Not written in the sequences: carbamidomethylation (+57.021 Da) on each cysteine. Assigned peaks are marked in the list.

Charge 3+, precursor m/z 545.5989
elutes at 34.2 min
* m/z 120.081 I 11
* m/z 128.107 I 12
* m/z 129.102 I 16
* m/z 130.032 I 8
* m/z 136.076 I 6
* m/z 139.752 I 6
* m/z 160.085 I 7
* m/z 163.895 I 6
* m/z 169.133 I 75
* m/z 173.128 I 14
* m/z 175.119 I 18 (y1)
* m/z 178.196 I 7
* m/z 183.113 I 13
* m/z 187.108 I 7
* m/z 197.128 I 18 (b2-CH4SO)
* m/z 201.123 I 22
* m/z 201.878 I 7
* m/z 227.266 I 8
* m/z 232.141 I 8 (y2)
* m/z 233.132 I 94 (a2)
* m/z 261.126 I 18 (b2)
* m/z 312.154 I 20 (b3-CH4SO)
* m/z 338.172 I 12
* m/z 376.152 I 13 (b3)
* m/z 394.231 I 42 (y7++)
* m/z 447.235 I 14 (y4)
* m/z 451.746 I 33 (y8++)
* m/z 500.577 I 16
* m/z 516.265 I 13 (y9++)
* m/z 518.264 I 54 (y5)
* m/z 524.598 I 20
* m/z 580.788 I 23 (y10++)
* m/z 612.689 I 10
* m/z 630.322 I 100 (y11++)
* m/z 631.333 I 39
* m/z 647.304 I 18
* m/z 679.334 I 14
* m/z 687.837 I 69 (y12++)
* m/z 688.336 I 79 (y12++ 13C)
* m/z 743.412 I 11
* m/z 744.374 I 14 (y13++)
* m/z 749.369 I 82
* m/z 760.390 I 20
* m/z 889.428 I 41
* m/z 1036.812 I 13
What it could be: {"M(ox)LDVEEDRLASQGR": "99%"}
Modified residues: oxidation on M1; Monoisotopic mass: 1633.7730 Da; Matched intensity: 55%; Bond coverage: 11 of 13; Observed mass: 1633.775 Da; Residues the ladder does not order: R8-L9, S11-Q12

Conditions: The sample is from Homo sapiens. MS/MS fragmentation: HCD.